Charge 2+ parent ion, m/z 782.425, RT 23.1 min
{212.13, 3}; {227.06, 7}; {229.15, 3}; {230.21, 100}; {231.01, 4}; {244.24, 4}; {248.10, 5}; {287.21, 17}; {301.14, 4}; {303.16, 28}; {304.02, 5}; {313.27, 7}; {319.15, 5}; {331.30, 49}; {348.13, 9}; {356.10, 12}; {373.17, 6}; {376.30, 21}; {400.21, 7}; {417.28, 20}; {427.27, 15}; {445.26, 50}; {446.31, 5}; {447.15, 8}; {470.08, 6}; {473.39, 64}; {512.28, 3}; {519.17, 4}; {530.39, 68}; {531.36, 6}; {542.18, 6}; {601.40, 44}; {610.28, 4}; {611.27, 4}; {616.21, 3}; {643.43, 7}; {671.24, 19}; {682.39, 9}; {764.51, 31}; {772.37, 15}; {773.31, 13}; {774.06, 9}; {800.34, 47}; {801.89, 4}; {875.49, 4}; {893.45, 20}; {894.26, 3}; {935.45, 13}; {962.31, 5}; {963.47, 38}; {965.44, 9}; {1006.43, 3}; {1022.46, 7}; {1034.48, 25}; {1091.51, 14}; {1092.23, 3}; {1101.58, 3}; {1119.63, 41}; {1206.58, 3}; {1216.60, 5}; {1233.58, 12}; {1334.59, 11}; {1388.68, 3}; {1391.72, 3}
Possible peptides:
1) [TMT6plex]-TNPEEYAGPK[TMT6plex] (prob. 0.99)
Mods: a TMT 6/10/11-plex tag on the N-terminus and a TMT 6/10/11-plex tag on K10
Intensity explained: 69%
From protein: Protein disulfide-isomerase A2 (Pdia2, D3Z6P0)
Organism: Mus musculus
Observed mass: 1562.835 Da
Residues whose order the peaks leave open: none
Annotation: 303.16 a1, 331.30 b1, 376.30 y1, 417.28 a2, 427.27 b2-H2O, 445.26 b2, 446.31 b2 iso1, 473.39 y2, 530.39 y3, 531.36 y3 iso1, 542.18 b3, 601.40 y4, 643.43 a4, 671.24 b4, 764.51 y5, 772.37 a5, 800.34 b5, 875.49 y6-H2O, 893.45 y6, 894.26 y6 iso1, 935.45 a6, 963.47 b6, 1006.43 a7, 1022.46 y7, 1034.48 b7, 1091.51 b8, 1101.58 y8-H2O, 1119.63 y8, 1216.60 y9-NH3, 1233.58 y9

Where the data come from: The sample was prepared from Mus musculus. Peptides were produced with trypsin as the protease. Recorded on Orbitrap Eclipse. Fragment m/z values are accurate only to about 0.5.